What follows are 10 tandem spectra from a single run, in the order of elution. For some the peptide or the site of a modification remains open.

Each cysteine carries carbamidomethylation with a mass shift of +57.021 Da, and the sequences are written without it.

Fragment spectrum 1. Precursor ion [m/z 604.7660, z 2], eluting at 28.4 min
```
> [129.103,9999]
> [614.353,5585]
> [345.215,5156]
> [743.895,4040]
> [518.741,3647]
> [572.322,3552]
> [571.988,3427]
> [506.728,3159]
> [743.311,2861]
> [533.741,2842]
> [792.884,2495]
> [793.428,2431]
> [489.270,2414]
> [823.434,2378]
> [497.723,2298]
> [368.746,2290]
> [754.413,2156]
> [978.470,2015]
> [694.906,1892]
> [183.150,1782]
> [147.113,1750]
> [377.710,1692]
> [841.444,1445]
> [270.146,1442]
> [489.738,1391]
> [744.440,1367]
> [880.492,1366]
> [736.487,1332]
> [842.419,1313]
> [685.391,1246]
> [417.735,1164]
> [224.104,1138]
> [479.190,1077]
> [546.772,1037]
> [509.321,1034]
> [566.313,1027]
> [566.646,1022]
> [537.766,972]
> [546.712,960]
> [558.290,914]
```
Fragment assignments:
m/z 129.103: y1-H2O
m/z 147.113: y1
m/z 270.146: internal PAT
m/z 345.215: y3
m/z 377.710: y8-H3PO4^2
m/z 518.741: y10^2
m/z 614.353: y6
m/z 685.391: y7
m/z 754.413: y8-H3PO4
m/z 841.444: y9-H3PO4
Rank 1: DGPSS(+79.97)APATPTK [90%]; or DGPS(+79.97)SAPATPTK [5%]
The peaks do not settle the modification site.
Molecular formula: C47H78N13O22P | Measured neutral mass: 1207.517 Da

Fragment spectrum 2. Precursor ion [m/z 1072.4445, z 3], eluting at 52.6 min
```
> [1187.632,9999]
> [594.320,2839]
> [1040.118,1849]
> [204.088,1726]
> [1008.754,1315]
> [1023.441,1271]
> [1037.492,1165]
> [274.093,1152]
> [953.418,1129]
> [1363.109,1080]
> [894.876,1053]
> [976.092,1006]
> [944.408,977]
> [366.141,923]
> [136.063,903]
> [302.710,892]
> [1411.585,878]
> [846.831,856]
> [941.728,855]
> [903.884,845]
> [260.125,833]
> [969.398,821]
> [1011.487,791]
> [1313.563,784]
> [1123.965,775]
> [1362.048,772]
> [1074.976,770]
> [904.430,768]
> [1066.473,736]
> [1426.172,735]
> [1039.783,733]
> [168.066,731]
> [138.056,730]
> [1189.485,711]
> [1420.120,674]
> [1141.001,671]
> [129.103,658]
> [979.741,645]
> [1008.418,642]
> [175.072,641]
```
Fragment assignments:
m/z 175.072: y2-H2O
m/z 846.831: b15^2
m/z 969.398: y10
m/z 1039.783: precursor-H3PO4^3
m/z 1040.118: precursor-H3PO4^3 M+1
m/z 1074.976: b20-H3PO4^2
m/z 1123.965: b20^2
m/z 1189.485: b21^2
m/z 1362.048: b25^2
m/z 1411.585: b26^2
Rank 1: SKSDNSS(+79.97)HPQKDEGDNPETIMSSGNVNSSS [15%]; or SKSDNS(+79.97)SHPQKDEGDNPETIMSSGNVNSSS [15%]; or SKS(+79.97)DNSSHPQKDEGDNPETIMSSGNVNSSS [15%]; or S(+79.97)KSDNSSHPQKDEGDNPETIMSSGNVNSSS [15%]; or something unlisted [40%]
The peaks do not settle the modification site.
Measured neutral mass: 3214.312 Da

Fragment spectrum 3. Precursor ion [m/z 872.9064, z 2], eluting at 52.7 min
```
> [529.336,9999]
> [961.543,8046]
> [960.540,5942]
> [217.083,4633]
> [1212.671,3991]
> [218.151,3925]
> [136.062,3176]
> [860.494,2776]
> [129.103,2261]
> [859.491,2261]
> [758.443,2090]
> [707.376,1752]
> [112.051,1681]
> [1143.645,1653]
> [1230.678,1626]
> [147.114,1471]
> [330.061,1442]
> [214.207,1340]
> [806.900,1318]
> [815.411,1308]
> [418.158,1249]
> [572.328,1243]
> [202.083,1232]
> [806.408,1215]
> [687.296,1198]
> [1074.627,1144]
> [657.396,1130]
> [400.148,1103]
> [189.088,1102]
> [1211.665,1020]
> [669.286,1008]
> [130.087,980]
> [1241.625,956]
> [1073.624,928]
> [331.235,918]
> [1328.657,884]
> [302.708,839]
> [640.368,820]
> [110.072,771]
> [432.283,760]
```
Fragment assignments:
m/z 129.103: y1-H2O
m/z 130.087: y1-NH3
m/z 147.114: y1
m/z 189.088: a2
m/z 202.083: internal SN
m/z 217.083: b2
m/z 218.151: y2
m/z 331.235: y3
m/z 400.148: b4-H2O
m/z 418.158: b4
m/z 432.283: y4
m/z 529.336: y5
m/z 640.368: y6-NH3
m/z 657.396: y6
m/z 687.296: b7-H3PO4
m/z 758.443: y7
m/z 859.491: y8
m/z 960.540: y9
m/z 1073.624: y10
m/z 1074.627: y10 M+1
Rank 1: SESNS(+79.97)SITTTQPTIAK [60%]; or SESNSS(+79.97)ITTTQPTIAK [35%]
The peaks do not settle the modification site.
Measured neutral mass: 1743.798 Da

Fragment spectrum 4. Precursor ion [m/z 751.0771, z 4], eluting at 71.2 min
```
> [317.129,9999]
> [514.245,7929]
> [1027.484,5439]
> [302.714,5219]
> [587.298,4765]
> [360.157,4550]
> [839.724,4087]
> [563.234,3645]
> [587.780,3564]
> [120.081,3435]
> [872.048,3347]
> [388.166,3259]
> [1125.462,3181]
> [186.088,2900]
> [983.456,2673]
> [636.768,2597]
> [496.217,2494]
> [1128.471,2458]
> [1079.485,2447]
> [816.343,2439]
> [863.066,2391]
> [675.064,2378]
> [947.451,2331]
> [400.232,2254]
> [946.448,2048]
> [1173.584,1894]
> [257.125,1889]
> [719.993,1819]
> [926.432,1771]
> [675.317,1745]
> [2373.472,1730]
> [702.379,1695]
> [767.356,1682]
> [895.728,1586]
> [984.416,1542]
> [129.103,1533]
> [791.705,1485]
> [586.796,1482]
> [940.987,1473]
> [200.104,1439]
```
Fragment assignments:
m/z 120.081: imm F
m/z 129.103: y1-H2O
m/z 186.088: y4^3
m/z 200.104: internal QA
m/z 257.125: internal GQA
m/z 317.129: b3
m/z 360.157: internal PFD
m/z 388.166: b4
m/z 514.245: y9-H3PO4^2
m/z 563.234: y9^2
m/z 587.780: y10-H3PO4^2
m/z 636.768: y10^2
m/z 767.356: y13-H3PO4^2
m/z 816.343: y13^2
m/z 872.048: y23^3
m/z 895.728: y24^3
m/z 984.416: y16^2
m/z 1027.484: y9-H3PO4
m/z 1079.485: y19-H3PO4^2
m/z 1125.462: y9
m/z 1128.471: y19^2
Rank 1: MGQAGSTISNSHAQPFDFPDDNQNS(+79.97)KK [90%]
Molecular formula: C122H186N37O48PS | Measured neutral mass: 3000.279 Da

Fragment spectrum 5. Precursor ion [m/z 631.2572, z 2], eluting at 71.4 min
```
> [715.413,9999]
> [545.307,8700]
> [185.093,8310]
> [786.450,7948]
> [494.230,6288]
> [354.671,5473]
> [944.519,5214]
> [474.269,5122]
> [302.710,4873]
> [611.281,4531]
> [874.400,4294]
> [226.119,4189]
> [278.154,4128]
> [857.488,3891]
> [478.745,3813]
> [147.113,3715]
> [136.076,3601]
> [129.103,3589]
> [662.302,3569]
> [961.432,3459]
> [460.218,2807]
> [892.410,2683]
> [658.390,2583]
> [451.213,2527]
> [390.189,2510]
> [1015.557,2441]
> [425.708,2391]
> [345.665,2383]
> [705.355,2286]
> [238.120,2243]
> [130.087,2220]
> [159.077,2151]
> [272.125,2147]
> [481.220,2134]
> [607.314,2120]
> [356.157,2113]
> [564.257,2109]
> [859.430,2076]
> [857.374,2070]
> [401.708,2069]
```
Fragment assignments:
m/z 129.103: y1-H2O
m/z 130.087: y1-NH3
m/z 147.113: y1
m/z 185.093: b2
m/z 272.125: b3
m/z 278.154: y2
m/z 494.230: y4
m/z 607.314: y5
m/z 892.410: y8-H3PO4
Rank 1: (+42.01)-AASS(+79.97)SEISEMK [50%]; or (+42.01)-AASSS(+79.97)EISEMK [45%]
The peaks do not settle the modification site.
Measured neutral mass: 1260.500 Da

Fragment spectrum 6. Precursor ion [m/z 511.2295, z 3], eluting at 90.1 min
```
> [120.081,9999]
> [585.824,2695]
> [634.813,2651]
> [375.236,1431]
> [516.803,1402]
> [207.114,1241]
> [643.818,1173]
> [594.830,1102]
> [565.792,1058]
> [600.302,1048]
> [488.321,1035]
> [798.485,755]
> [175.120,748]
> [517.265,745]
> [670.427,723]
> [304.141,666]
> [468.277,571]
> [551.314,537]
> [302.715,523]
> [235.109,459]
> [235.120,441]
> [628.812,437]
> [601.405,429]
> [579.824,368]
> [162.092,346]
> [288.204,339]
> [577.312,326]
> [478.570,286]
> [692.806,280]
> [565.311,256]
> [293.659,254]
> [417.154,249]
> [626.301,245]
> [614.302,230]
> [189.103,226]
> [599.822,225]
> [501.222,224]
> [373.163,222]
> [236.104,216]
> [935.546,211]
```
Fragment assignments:
m/z 120.081: imm F
m/z 175.120: y1
m/z 207.114: a2
m/z 235.109: b2
m/z 235.120: internal PH
m/z 288.204: y2
m/z 375.236: y3
m/z 417.154: b7-H3PO4^2
m/z 468.277: y8-H3PO4^2
m/z 478.570: precursor-H3PO4^3
m/z 488.321: y4
m/z 516.803: y9-H3PO4^2
m/z 517.265: y8^2
m/z 565.792: y9^2
m/z 600.302: y10-H3PO4^2
m/z 601.405: y5
m/z 643.818: y11-H3PO4^2
m/z 670.427: y6-H3PO4
m/z 692.806: y11^2
m/z 798.485: y7-H3PO4
m/z 935.546: y8-H3PO4
Rank 1: FSS(+79.97)PHQS(+79.97)LLSIR [99%]
Molecular formula: C61H100N18O24P2 | Measured neutral mass: 1530.667 Da

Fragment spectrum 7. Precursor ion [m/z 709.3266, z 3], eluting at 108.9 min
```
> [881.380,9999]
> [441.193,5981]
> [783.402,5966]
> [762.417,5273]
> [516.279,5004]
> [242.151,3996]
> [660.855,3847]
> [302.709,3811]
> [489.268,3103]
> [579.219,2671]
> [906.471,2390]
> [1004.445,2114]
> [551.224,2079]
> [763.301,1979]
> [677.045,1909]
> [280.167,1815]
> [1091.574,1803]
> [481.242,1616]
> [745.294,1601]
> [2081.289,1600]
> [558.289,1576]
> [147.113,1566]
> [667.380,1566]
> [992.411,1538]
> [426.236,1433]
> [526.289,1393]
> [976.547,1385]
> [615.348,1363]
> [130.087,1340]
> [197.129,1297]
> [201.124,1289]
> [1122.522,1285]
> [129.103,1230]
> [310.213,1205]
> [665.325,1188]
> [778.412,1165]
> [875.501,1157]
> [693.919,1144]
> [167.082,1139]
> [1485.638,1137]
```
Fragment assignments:
m/z 129.103: y1-H2O
m/z 130.087: y1-NH3
m/z 147.113: y1
m/z 201.124: internal SI
m/z 242.151: internal IQ
m/z 426.236: internal PSIQ
m/z 441.193: y8^2
m/z 481.242: b5-H3PO4
m/z 489.268: y5
m/z 551.224: a5
m/z 558.289: y6-H3PO4
m/z 579.219: b5
m/z 665.325: b7-H3PO4
m/z 667.380: internal PSIQLQ
m/z 745.294: b7-H2O
m/z 763.301: b7
m/z 778.412: b8-H3PO4
m/z 783.402: y8-H3PO4
m/z 881.380: y8
m/z 906.471: b9-H3PO4
m/z 992.411: y9-NH3
m/z 1004.445: b9
m/z 1122.522: y10
Rank 1: SNS(+79.97)PLPSIQLQPQS(+79.97)PSASK [45%]; or S(+79.97)NSPLPSIQLQPQS(+79.97)PSASK [40%]; or something unlisted [15%]
The peaks do not settle the modification site.
Measured neutral mass: 2124.958 Da
Probably co-isolated: LTLDTIFVPNTGK (2+, m/z 709.90): y5 516.279, y6 615.348, y7 762.417, y8 875.501, y9 976.547, y10 1091.574

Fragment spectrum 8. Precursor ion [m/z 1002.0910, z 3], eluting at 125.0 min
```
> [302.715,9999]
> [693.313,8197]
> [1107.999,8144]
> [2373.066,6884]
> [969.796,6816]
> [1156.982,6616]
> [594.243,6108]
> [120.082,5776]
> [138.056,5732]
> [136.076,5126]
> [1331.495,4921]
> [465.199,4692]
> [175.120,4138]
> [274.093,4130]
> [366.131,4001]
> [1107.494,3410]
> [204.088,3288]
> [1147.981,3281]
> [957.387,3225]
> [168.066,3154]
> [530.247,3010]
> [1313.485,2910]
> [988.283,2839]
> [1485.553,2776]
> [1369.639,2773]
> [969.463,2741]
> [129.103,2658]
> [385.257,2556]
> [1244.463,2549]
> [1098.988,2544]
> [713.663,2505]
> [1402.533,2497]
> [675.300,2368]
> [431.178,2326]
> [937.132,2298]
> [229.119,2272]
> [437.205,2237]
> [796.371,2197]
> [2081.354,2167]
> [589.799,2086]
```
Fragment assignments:
m/z 120.082: imm F
m/z 136.076: imm Y
m/z 175.120: y1
m/z 229.119: internal VE
m/z 366.131: b3
m/z 385.257: y3
m/z 431.178: internal SDVE
m/z 437.205: a4
m/z 465.199: b4
m/z 594.243: b5
m/z 675.300: b6-H2O
m/z 693.313: b6
m/z 957.387: y8
m/z 1107.494: y22-H3PO4^2
m/z 1107.999: y22-H3PO4^2 M+1
m/z 1147.981: y22-NH3^2
m/z 1244.463: y11
m/z 1313.485: y12-H2O
m/z 1331.495: y12
m/z 1402.533: y13
Rank 1: YSDVEVPASVTGYSFASDGDSGTCS(+79.97)PLR [70%]; or YSDVEVPASVTGYSFASDGDSGT(+79.97)CSPLR [10%]; or YSDVEVPASVTGYSFASDGDS(+79.97)GTCSPLR [5%]
The peaks do not settle the modification site.
Measured neutral mass: 3003.251 Da

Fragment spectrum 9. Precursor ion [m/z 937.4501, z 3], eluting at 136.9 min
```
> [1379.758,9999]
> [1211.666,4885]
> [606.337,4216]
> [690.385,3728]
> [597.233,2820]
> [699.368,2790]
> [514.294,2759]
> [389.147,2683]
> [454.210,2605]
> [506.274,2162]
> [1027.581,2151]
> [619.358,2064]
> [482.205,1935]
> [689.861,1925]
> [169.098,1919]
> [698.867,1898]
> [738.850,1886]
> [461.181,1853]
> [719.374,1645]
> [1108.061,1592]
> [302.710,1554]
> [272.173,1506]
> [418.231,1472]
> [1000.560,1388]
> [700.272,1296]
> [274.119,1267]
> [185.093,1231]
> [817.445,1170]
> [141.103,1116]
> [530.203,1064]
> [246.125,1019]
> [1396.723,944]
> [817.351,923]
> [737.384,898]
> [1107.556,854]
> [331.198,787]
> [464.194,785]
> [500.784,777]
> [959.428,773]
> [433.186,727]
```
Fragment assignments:
m/z 141.103: internal PA-CO
m/z 169.098: internal PA
m/z 185.093: internal PS
m/z 246.125: internal SW-CO
m/z 274.119: internal SW
m/z 331.198: y3
m/z 389.147: internal SWD
m/z 418.231: y4
m/z 454.210: a4
m/z 461.181: internal PS(+79.97)PV
m/z 464.194: b4-H2O
m/z 482.205: b4
m/z 514.294: y11^2
m/z 597.233: b5
m/z 606.337: y13^2
m/z 690.385: y15^2
m/z 817.445: y9
m/z 959.428: b9-H3PO4
m/z 1027.581: y11
m/z 1107.556: y23^2
m/z 1108.061: y23^2 M+1
m/z 1211.666: y13
m/z 1379.758: y15
Rank 1: (-17.03)-QPSWDPS(+79.97)PVSSTVPAPSPLSAAAVSPSK [70%]; or (-17.03)-QPSWDPSPVSS(+79.97)TVPAPSPLSAAAVSPSK [10%]; or (-17.03)-QPSWDPSPVS(+79.97)STVPAPSPLSAAAVSPSK [10%]; or something unlisted [10%]
The peaks do not settle the modification site.
Measured neutral mass: 2809.328 Da

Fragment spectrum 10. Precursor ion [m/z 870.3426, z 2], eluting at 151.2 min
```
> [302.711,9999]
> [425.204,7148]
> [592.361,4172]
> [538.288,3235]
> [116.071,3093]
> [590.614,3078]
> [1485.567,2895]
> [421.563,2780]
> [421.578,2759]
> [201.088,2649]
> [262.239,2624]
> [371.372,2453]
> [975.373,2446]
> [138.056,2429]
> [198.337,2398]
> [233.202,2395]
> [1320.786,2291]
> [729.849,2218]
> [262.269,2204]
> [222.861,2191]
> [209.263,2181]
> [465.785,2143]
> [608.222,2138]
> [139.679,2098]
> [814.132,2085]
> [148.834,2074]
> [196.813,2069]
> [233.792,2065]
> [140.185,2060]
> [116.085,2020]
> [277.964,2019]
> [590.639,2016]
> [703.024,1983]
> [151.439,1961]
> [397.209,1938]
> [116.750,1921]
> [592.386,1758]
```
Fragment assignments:
m/z 116.071: y1
m/z 397.209: a4
m/z 425.204: b4
m/z 538.288: b5
m/z 975.373: y9-H3PO4
Rank 1: (-17.03)-QLAELETEDGMQES(+79.97)P [85%]; or (-17.03)-QLAELET(+79.97)EDGMQESP [5%]
The peaks do not settle the modification site.
Molecular formula: C68H107N16O33PS | Measured neutral mass: 1738.671 Da

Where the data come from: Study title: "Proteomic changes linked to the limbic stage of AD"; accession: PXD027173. The sample derives from Homo sapiens. Proteins were subjected to digestion with trypsin. For these measurements the instrument was Q Exactive HF and fragmentation was done by HCD.